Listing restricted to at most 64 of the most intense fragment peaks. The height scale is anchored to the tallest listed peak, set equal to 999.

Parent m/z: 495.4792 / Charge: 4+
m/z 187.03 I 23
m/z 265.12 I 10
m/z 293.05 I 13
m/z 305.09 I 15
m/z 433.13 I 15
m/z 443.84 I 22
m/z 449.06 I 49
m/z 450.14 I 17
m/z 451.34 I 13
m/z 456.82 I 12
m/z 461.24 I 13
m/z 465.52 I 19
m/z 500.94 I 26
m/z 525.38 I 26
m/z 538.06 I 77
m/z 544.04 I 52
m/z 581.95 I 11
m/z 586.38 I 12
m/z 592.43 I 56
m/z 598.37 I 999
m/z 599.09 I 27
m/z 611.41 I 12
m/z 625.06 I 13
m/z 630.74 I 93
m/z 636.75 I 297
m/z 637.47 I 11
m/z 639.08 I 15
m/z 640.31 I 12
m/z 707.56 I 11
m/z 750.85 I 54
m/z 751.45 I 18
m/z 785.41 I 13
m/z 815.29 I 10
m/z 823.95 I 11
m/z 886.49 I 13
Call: ADYESHNLYTC[Carbamidomethyl]E[Methyl]VVHK (moderate, 75%); alternatively ADYESHNLYTC[Carbamidomethyl]EVVHK[Methyl] (very weak, 10%)
Measured neutral mass: 1977.888 Da
Fragment assignments (best match): y_15+++ (636.75) | y_15-H2O+++ or y_10-NH3++ (630.74) | y_12++ (750.85) | y_13+++ (544.04) | y_12+++ (500.94) | y_8++ (525.38) | b_2 (187.03) | y_7++ (443.84)

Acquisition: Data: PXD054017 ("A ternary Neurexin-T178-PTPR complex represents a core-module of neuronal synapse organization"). Species in the dataset: Mus musculus and Rattus norvegicus. Sample conditions: material: brain membrane fraction; treatment: affinity purification with anti-GRM4; method: Orbitrap Elite, CID top10. The sample was digested using trypsin. MS2 fragmentation method: CID. Fragments were measured at unit resolution, so match them within 0.5 m/z.